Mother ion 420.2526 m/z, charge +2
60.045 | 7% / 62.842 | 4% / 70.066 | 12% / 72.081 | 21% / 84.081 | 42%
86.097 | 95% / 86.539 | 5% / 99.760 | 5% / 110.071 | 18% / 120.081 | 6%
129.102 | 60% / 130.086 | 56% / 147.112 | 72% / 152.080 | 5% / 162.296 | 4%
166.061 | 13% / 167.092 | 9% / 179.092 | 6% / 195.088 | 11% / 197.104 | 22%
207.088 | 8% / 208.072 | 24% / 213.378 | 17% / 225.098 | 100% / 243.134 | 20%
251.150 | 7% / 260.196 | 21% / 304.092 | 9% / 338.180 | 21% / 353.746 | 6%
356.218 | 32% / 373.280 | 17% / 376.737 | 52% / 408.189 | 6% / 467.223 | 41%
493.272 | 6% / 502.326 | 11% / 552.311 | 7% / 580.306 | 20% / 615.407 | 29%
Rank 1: SHLELLK (confidence 99%)
Modified residues: none; Elemental formula: C38H66N10O11; Error: -0.7 ppm; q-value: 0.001; Neutral mass: 838.491 Da; Residues the ladder does not order: none
Fragment assignments:
60.045 | 7% "a1" / 62.842 | 4% "?" / 70.066 | 12% "?" / 72.081 | 21% "?" / 84.081 | 42% "K-NH3 immonium"
86.097 | 95% "L/I immonium" / 86.539 | 5% "?" / 99.760 | 5% "?" / 110.071 | 18% "H immonium" / 120.081 | 6% "?"
129.102 | 60% "y1-H2O" / 130.086 | 56% "y1-NH3" / 147.112 | 72% "y1" / 152.080 | 5% "?" / 162.296 | 4% "?"
166.061 | 13% "?" / 167.092 | 9% "?" / 179.092 | 6% "?" / 195.088 | 11% "?" / 197.104 | 22% "a2"
207.088 | 8% "b2-H2O" / 208.072 | 24% "?" / 213.378 | 17% "?" / 225.098 | 100% "b2" / 243.134 | 20% "int(LE)"
251.150 | 7% "int(HL)" / 260.196 | 21% "y2" / 304.092 | 9% "?" / 338.180 | 21% "b3" / 353.746 | 6% "?"
356.218 | 32% "int(LEL)" / 373.280 | 17% "y3" / 376.737 | 52% "y6++" / 408.189 | 6% "?" / 467.223 | 41% "b4"
493.272 | 6% "int(HLEL)" / 502.326 | 11% "y4" / 552.311 | 7% "a5" / 580.306 | 20% "b5" / 615.407 | 29% "y5"

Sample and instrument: The sample comes from Maribacter sp. MAR_2009_72. Sample conditions: strain: MAR_2009_72 (DSM 29384); material: cells; medium: HaHa_100V with 0.3 g/L casamino acids; treatment: galactose; dose: 2 g/L; time: harvest at OD600 0.25. Proteolytic enzyme: trypsin. Which instrument and fragmentation? Q Exactive HF and HCD.